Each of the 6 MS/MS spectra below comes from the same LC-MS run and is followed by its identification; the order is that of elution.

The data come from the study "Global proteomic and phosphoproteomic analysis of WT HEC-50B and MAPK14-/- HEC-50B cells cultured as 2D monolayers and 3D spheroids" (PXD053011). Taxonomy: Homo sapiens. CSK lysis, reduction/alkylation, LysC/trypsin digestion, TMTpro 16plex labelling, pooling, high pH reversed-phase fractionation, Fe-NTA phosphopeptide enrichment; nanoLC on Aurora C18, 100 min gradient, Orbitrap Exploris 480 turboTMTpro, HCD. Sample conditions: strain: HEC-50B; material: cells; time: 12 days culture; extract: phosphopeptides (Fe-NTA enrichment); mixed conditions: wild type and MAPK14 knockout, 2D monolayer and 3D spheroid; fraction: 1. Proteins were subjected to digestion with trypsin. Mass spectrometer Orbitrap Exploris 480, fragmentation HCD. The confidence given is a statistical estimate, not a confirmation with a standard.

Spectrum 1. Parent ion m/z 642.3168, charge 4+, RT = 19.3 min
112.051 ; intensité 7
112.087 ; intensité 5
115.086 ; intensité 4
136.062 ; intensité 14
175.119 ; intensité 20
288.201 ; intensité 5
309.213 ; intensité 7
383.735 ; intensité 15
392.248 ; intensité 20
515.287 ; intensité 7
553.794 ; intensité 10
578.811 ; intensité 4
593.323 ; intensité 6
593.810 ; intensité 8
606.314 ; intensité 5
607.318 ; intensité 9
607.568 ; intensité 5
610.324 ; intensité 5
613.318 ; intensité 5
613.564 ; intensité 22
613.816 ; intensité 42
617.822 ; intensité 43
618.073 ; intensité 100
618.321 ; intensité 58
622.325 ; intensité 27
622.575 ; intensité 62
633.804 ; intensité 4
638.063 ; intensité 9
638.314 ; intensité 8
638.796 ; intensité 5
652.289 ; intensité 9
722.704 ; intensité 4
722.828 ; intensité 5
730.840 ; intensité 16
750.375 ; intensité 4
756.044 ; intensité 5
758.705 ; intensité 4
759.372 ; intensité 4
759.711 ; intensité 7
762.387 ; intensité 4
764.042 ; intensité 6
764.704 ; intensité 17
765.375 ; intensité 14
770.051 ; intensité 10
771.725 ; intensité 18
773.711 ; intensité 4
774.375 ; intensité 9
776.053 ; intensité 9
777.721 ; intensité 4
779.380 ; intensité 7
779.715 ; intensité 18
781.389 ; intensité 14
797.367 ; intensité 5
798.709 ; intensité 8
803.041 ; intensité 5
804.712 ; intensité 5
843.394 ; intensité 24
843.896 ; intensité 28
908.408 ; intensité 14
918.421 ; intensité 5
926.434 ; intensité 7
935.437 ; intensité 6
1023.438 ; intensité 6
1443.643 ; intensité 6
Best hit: [+304.2071]-RRPS[+79.9663]PQPSPRDQQSSSSER
ID confidence: strong, 90%
Mods: a TMTpro tag on the N-terminus and phosphorylation on S4
Molecular formula: C94[13C]7H170N35[15N]2O39P
Intensity explained: 49%
Cleavages seen: 8 of 18
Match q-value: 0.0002
Residues whose order the peaks leave open: R1-R2, P3-S4, P5-Q6, P7-S8, P9-R10, S14-E18
Ions assigned: 112.087 is R-NH3 immonium, 175.119 is y1, 309.213 is b2(2+), 392.248 is b4-H3PO4(2+), 515.287 is b10(3+), 553.794 is b6(2+), 593.323 is b7-H2O(2+), 593.810 is b7-NH3(2+), 617.822 is precursor-H3PO4(4+), 618.073 is precursor-H3PO4(4+) M+1, 618.321 is precursor-H3PO4(4+) M+2, 638.063 is precursor-NH3(4+), 638.314 is precursor-NH3(4+) M+1, 638.796 is y11(2+), 652.289 is y6, 730.840 is y13(2+), 843.394 is y15(2+), 843.896 is y15(2+) M+1, 908.408 is y8, 926.434 is y17-H3PO4(2+), 1023.438 is y9, 1443.643 is y13-NH3

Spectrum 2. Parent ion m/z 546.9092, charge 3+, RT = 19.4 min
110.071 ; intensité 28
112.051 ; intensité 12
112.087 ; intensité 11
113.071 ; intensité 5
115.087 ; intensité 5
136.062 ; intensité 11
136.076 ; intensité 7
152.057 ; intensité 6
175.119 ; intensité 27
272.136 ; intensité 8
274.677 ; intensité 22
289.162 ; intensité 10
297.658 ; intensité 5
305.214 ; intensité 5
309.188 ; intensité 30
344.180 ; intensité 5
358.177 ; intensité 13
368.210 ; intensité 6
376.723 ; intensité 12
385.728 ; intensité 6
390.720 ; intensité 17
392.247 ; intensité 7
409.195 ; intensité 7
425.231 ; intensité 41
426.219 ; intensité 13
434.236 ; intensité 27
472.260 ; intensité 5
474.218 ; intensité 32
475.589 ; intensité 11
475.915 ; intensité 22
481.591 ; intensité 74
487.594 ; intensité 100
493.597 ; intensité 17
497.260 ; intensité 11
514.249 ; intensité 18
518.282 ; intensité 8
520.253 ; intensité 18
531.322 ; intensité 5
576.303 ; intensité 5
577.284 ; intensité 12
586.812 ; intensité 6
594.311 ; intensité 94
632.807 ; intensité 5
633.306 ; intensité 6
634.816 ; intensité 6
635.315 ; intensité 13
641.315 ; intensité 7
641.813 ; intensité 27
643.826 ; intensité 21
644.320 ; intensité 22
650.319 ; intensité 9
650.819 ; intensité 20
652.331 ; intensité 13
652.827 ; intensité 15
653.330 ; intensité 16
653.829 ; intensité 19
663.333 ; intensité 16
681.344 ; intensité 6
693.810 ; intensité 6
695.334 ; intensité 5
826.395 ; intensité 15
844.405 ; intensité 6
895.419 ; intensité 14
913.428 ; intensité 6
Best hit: [+304.2071]-SRS[+79.9663]YS[+79.9663]PAHNR
ID confidence: very strong, 98%
Mods: a TMTpro tag on the N-terminus, phosphorylation on S3 and phosphorylation on S5
Molecular formula: C56[13C]7H102N20[15N]2O25P2
Intensity explained: 39%
Cleavages seen: 8 of 9
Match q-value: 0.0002
Residues whose order the peaks leave open: Y4-S5
Ions assigned: 110.071 is H immonium, 112.087 is R-NH3 immonium, 136.076 is Y immonium, 175.119 is y1, 272.136 is y2-NH3, 274.677 is b2(2+), 289.162 is y2, 297.658 is y5(2+), 305.214 is cleaved tag, 309.188 is b3-H3PO4(2+), 358.177 is b3(2+), 390.720 is b4-H3PO4(2+), 392.247 is b1, 409.195 is y3-NH3, 426.219 is y3, 474.218 is b5-H3PO4(2+), 497.260 is y4, 514.249 is precursor-H3PO4(3+), 531.322 is b2-NH3, 577.284 is y5-NH3, 594.311 is y5, 663.333 is y6-H3PO4, 826.395 is y7-H3PO4

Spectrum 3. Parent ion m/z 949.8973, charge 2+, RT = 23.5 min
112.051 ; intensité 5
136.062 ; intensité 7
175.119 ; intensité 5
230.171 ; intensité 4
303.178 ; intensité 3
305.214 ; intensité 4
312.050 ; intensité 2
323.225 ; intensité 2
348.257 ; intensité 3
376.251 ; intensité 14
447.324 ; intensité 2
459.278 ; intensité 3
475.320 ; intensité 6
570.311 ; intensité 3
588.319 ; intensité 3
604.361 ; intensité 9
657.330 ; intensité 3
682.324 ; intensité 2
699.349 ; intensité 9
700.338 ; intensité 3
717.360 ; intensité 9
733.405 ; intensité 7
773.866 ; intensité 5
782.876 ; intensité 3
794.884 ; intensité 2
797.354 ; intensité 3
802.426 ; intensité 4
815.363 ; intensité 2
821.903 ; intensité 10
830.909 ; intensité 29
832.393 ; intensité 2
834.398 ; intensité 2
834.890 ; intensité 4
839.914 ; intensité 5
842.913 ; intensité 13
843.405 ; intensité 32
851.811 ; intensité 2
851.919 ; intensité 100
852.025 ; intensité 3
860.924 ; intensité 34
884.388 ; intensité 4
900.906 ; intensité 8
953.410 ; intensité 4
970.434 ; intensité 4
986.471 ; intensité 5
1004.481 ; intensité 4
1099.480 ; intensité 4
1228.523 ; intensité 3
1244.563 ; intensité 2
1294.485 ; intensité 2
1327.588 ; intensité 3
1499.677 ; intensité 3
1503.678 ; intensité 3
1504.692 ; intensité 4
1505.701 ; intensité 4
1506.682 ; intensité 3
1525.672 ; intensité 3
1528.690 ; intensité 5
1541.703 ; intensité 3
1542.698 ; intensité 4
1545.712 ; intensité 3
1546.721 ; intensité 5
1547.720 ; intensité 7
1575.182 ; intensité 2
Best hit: [+304.2071]-AVEES[+79.9663]S[+79.9663]DEERQR
ID confidence: very strong, 99%
Mods: a TMTpro tag on the N-terminus, phosphorylation on S5 and phosphorylation on S6
Molecular formula: C63[13C]7H118N20[15N]2O35P2
Intensity explained: 22%
Cleavages seen: 10 of 11
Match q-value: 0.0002
Residues whose order the peaks leave open: none
Ions assigned: 175.119 is y1, 303.178 is y2, 305.214 is cleaved tag, 348.257 is a1, 376.251 is b1, 447.324 is a2, 459.278 is y3, 475.320 is b2, 570.311 is y4-H2O, 588.319 is y4, 604.361 is b3, 699.349 is y5-H2O, 700.338 is y5-NH3, 717.360 is y5, 733.405 is b4, 802.426 is b5-H3PO4, 815.363 is y6-NH3, 832.393 is y6, 900.906 is precursor-H3PO4(2+)

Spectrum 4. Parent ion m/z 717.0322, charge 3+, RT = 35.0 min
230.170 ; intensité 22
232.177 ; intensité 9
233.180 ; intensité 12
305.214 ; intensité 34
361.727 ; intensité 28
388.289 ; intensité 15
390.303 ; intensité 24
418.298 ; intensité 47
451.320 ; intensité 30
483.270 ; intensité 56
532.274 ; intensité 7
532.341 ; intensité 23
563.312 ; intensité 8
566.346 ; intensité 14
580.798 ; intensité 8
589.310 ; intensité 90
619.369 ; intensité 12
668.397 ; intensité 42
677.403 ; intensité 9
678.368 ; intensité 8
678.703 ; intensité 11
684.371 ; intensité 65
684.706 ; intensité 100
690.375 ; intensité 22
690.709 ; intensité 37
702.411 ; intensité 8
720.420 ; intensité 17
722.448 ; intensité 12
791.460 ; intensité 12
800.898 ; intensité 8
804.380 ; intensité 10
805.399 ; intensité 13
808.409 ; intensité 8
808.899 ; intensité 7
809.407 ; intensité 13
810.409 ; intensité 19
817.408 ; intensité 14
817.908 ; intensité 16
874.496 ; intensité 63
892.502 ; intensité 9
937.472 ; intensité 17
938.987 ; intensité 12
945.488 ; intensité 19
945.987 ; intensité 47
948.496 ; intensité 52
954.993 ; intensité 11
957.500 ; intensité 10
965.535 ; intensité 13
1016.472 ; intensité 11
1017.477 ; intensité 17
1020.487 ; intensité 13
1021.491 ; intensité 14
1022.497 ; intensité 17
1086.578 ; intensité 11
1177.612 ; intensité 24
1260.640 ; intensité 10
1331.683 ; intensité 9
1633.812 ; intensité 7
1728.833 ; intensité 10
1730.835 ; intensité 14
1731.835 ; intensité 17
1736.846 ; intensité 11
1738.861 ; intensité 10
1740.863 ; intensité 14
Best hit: [+304.2071]-INSTAT[+79.9663]PDQDRDK[+304.2071]
ID confidence: very strong, 99%
Mods: a TMTpro tag on the N-terminus, phosphorylation on T6 and a TMTpro tag on K13
Molecular formula: C74[13C]14H148N21[15N]4O34P
Intensity explained: 56%
Cleavages seen: 10 of 12
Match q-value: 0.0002
Residues whose order the peaks leave open: P7-D8, Q9-D10
Ions assigned: 305.214 is cleaved tag, 361.727 is y3(2+), 390.303 is a1, 418.298 is b1, 451.320 is y1, 483.270 is y5(2+), 532.274 is y6-NH3(2+), 532.341 is b2, 566.346 is y2, 580.798 is y7-NH3(2+), 589.310 is y7(2+), 619.369 is b3, 684.371 is precursor-H3PO4(3+), 684.706 is precursor-H3PO4(3+) M+1, 702.411 is b4-H2O, 720.420 is b4, 722.448 is y3, 791.460 is b5, 800.898 is b12-H3PO4(2+), 817.408 is y12-H3PO4(2+), 817.908 is y12-H3PO4(2+) M+1, 874.496 is b6-H3PO4, 965.535 is y5, 1086.578 is b8-H3PO4, 1177.612 is y7, 1260.640 is y8-H3PO4, 1331.683 is y9-H3PO4, 1633.812 is y12-H3PO4

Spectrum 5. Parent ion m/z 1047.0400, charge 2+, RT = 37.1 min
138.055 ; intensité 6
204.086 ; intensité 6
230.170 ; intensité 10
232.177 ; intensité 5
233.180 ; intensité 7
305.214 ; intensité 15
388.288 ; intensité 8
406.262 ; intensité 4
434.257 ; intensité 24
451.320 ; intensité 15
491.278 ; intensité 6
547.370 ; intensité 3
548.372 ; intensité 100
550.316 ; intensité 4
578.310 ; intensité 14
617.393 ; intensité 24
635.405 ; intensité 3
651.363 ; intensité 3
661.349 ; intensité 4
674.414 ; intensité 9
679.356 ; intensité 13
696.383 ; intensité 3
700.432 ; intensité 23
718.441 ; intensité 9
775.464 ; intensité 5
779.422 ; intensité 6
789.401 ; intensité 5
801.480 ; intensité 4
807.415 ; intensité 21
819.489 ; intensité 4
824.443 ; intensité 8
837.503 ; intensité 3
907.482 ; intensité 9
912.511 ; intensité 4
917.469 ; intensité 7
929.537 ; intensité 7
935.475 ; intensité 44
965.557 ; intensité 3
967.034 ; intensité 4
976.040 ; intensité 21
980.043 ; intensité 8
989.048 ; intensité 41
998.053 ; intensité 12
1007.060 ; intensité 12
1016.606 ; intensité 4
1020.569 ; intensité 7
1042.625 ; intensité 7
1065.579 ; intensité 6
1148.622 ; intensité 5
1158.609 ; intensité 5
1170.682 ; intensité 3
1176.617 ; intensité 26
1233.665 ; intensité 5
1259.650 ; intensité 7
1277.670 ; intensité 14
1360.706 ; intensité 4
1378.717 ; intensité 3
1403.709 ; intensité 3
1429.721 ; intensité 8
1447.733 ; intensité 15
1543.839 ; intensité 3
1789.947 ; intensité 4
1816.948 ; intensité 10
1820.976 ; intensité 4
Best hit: [+304.2071]-EGSTQQLQTTS[+79.9663]PK[+304.2071]
ID confidence: strong, 95%
Mods: a TMTpro tag on the N-terminus, phosphorylation on S11 and a TMTpro tag on K13
Molecular formula: C73[13C]14H148N19[15N]4O33P
Intensity explained: 61%
Cleavages seen: 11 of 12
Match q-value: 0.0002
Residues whose order the peaks leave open: L7-Q8
Ions assigned: 305.214 is cleaved tag, 406.262 is a1, 434.257 is b1, 451.320 is y1, 491.278 is b2, 548.372 is y2, 550.316 is a3, 578.310 is b3, 617.393 is y3-H3PO4, 651.363 is a4, 661.349 is b4-H2O, 679.356 is b4, 718.441 is y4-H3PO4, 779.422 is a5, 789.401 is b5-H2O, 807.415 is b5, 819.489 is y5-H3PO4, 907.482 is a6, 917.469 is y5, 935.475 is b6, 998.053 is precursor-H3PO4(2+), 1148.622 is a8, 1158.609 is y7, 1176.617 is b8, 1259.650 is b9-H2O, 1277.670 is b9, 1360.706 is b10-H2O, 1378.717 is b10, 1447.733 is b11-H3PO4

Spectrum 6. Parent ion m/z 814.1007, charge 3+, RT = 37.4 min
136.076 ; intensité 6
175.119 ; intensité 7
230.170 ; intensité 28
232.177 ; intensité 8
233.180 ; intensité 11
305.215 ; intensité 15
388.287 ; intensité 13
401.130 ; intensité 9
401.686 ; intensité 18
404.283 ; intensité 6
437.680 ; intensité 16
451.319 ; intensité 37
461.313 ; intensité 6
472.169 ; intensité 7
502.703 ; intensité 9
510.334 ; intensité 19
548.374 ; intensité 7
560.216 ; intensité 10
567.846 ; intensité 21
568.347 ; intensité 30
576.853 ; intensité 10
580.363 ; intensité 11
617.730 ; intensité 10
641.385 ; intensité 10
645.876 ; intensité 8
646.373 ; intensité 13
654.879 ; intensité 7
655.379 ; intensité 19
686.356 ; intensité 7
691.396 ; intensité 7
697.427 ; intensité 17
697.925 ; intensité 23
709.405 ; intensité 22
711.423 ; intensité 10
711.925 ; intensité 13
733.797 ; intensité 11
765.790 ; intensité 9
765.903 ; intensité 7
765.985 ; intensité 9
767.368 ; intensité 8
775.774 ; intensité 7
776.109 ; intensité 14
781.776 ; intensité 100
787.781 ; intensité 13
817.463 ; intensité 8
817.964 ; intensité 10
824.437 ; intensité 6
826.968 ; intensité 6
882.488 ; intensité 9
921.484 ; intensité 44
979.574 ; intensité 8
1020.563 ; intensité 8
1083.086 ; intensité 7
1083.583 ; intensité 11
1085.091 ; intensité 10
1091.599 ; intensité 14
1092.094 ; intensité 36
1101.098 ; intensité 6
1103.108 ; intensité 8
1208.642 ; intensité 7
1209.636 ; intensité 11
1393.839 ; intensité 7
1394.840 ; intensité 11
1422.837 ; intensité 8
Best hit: [+304.2071]-RK[+304.2071]GS[+79.9663]DSSIPDEEK[+304.2071]
ID confidence: very strong, 98%
Mods: a TMTpro tag on the N-terminus, a TMTpro tag on K2, phosphorylation on S4 and a TMTpro tag on K13
Molecular formula: C82[13C]21H174N21[15N]6O37P
Intensity explained: 27%
Cleavages seen: 7 of 12
Residues whose order the peaks leave open: K2-D5, S6-I8
Ions assigned: 305.215 is cleaved tag, 451.319 is y1, 461.313 is b1, 510.334 is b4-H3PO4(2+), 567.846 is b5-H3PO4(2+), 580.363 is y2, 654.879 is b7-H3PO4(2+), 691.396 is y3-H2O, 709.405 is y3, 711.423 is b8-H3PO4(2+), 711.925 is b8-H3PO4(2+) M+1, 817.463 is b10-H3PO4(2+), 817.964 is b10-H3PO4(2+) M+1, 824.437 is y4, 921.484 is y5, 1208.642 is y8